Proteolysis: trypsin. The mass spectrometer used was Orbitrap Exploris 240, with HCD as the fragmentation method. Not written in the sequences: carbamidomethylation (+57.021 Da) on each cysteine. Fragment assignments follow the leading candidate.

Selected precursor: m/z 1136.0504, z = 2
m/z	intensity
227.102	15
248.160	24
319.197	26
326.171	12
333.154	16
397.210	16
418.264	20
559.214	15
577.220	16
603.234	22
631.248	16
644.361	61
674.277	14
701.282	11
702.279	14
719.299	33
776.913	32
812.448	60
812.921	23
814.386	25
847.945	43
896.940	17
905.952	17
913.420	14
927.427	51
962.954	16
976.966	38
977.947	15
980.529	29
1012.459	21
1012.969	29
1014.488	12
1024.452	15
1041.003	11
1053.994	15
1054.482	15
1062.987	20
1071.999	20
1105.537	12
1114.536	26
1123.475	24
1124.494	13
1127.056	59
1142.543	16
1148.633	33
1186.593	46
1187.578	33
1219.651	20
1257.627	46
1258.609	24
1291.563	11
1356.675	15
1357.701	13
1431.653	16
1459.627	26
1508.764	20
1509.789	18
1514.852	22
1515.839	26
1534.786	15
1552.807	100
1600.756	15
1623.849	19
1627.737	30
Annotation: none
Best match: no confident match
Observed mass: 2270.086 Da